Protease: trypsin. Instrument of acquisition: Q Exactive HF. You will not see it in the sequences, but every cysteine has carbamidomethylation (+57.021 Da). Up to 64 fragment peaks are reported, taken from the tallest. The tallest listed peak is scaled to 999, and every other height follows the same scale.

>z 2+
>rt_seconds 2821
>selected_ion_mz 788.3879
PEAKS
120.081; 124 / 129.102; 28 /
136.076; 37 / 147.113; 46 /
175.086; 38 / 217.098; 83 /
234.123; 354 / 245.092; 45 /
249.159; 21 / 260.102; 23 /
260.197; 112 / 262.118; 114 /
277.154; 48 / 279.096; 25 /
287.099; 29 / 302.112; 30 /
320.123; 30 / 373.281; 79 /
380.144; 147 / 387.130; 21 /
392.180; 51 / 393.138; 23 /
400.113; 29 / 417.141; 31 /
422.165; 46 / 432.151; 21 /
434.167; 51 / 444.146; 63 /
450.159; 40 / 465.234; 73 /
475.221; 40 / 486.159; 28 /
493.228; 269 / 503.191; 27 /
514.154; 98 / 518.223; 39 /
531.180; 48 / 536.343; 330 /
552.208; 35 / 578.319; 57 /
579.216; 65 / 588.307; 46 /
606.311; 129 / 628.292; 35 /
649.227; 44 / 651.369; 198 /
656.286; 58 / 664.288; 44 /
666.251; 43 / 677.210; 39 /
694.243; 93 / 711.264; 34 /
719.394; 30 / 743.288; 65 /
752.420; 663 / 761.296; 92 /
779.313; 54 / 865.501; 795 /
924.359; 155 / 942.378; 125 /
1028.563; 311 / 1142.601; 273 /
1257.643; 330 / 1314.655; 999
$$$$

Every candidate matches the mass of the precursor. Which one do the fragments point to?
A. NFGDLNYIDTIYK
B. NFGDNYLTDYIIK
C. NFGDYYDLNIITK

B.

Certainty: confident
Identified fragments:
  1314.66 y11
  865.50 y7
  752.42 y6
  234.12 a2
  536.34 y4
  1257.64 y10
  1028.56 y8
  1142.60 y9
  493.23 internal YLTD
  651.37 y5
  380.14 internal TDY
  120.08 F immonium
  262.12 b2
  260.20 y2
  694.24 b6-17
  373.28 y3
  392.18 internal DYI
  434.17 b4
  277.15 internal YL
  531.18 b5-17
  147.11 y1
  245.09 b2-17
  450.16 internal GDNY
  136.08 Y immonium
  711.26 b6
  417.14 b4-17
  320.12 internal FGD
  302.11 b3-17
  287.10 internal GDN
  129.10 y1-18
  279.10 internal DY
  393.14 internal DNY
  249.16 internal YL-28